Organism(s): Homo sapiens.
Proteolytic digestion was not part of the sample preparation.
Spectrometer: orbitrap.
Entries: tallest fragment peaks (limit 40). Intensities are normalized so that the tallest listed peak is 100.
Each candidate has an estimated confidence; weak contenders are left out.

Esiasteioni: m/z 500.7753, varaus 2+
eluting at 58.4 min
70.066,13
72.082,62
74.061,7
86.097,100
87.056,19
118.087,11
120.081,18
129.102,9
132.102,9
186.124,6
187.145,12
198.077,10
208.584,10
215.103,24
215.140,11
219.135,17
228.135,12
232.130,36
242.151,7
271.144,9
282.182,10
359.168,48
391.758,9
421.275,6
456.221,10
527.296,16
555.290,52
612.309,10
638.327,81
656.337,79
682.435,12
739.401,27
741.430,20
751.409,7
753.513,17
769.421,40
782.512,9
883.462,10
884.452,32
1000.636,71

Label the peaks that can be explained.
118.087  y1 +V
232.130  y2 +N
359.168  b3 +RSD
456.221  b4 +P
555.290  b5 +V
656.337  b6 +T
769.421  b7 +L
883.462  b8 +N
215.103  y2-NH3
739.401  y7-H2O
638.327  b6-H2O
751.409  b7-H2O
527.296  a5
741.430  a7
187.145  internal TL-CO
215.140  internal TL
228.135  internal LN
70.066  imm. P
72.082  imm. V
74.061  imm. T
86.097  imm. L/I
87.056  imm. N

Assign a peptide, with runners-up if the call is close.
1. RSDPVTLNV [99%]